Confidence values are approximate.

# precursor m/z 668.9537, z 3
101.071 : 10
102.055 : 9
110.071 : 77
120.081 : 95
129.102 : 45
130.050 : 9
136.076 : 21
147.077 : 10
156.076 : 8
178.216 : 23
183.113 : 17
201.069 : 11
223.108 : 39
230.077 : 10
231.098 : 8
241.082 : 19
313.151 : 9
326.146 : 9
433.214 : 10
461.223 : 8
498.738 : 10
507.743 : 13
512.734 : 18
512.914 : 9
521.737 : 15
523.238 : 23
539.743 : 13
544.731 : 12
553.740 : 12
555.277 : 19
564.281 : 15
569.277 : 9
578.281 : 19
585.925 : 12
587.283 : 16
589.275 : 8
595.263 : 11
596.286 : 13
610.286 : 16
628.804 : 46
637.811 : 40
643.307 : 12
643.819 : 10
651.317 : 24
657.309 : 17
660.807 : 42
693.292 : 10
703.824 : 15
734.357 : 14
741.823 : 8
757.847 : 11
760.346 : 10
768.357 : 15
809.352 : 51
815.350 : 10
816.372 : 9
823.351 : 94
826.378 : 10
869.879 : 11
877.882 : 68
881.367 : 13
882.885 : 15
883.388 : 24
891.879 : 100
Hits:
#1 [-17.0265]-QEGGDEGRSGESGRPYHFG (90%)
Mass error: +1.7 ppm
Cleavages seen: 7 of 18
Protein: Cupin type-1 domain-containing protein (LOC123452650, A0A8I7BA12)
Residues: 60-78
Taxon: Hordeum vulgare
Neutral mass: 2003.839 Da
Order not fixed by the main ion series: Q1-E2, G3-D5, G7-R14, F18-G19
Fragment matches: y2 +FG (223.108), y4 +YH (523.238), y13++ (703.824), y14++ +E (768.357), y17++ +GGD (882.885), b2 +[-17.0265]-QE (241.082), b14++ (693.292), b15++ +P (741.823), b16++ +Y (823.351), b17++ +H (891.879), y7-NH3 (816.372), int. GGD (230.077), imm(Q) (101.071), imm(E) (102.055), imm(H) (110.071), imm(F) (120.081), imm(Y) (136.076), y17++ isotope (883.388)

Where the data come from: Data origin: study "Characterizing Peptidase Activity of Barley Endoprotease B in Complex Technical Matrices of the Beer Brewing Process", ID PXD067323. Species listed for the study: Hordeum vulgare subsp. vulgare and Komagataella phaffii. The experiment did not involve protease digestion of the sample. Mass spectrometer Orbitrap Fusion Lumos, fragmentation HCD.